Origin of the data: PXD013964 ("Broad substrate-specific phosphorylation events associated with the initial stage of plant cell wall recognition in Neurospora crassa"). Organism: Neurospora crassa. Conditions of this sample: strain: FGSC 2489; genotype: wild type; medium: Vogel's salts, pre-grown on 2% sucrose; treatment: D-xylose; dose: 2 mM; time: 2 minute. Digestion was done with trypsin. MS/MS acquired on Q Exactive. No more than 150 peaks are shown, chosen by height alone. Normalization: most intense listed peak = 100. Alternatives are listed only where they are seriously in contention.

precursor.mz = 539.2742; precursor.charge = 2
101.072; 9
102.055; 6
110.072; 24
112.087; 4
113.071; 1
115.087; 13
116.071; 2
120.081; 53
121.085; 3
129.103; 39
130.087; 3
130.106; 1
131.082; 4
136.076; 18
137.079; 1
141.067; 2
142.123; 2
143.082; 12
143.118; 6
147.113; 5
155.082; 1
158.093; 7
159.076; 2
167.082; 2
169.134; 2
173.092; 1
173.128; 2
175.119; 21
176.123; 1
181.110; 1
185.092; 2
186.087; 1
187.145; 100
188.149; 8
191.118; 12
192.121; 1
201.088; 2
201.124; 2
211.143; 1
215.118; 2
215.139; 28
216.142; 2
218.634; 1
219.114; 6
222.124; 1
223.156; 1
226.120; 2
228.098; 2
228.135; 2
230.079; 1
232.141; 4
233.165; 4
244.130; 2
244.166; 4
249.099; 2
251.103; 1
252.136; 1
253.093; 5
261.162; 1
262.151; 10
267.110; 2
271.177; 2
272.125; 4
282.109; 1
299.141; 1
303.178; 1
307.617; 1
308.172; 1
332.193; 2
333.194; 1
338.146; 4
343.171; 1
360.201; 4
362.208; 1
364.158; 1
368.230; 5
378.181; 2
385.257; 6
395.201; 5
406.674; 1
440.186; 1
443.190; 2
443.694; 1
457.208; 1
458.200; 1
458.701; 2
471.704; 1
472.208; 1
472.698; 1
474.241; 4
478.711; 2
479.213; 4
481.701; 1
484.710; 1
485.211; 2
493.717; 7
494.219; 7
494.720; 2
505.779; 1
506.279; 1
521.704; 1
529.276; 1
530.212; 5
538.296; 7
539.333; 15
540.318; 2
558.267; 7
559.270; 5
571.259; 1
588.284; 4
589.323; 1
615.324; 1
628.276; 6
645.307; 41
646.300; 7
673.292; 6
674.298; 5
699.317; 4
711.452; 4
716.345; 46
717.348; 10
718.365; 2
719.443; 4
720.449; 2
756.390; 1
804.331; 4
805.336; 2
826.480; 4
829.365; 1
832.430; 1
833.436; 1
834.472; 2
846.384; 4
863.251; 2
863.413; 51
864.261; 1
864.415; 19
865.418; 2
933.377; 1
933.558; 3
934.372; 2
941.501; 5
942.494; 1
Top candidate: TLFAGNNGQR (99%)
PTMs: none; Molecular formula: C45H72N16O15; Theoretical neutral mass: 1076.5363 Da; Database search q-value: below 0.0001; Protein match: V-type proton ATPase subunit H (vma-13, Q7SGA4); Residues: 64-73; Species: Neurospora crassa; Observed mass: 1076.534 Da
Peaks accounted for:
imm(Q)	101.07
imm(R-NH3)	112.09
imm(F)	120.08
imm(F) M+1	121.09
y1-NH3	158.09
y1	175.12
y1 M+1	176.12
internal-GQ	186.09
a2	187.15
a2 M+1	188.15
internal-FA-CO	191.12
internal-FA-CO M+1	192.12
b2	215.14
b2 M+1	216.14
internal-FA	219.11
internal-LF-CO	233.17
internal-LF	261.16
y2	303.18
y3-NH3	343.17
y3	360.20
b3	362.21
y4	474.24
y5-NH3	571.26
y5	588.28
y6-NH3	628.28
y6	645.31
y7-NH3	699.32
y7	716.35
y7 M+1	717.35
y8-NH3	846.38
y8	863.41
y8 M+1	864.42
y8 M+2	865.42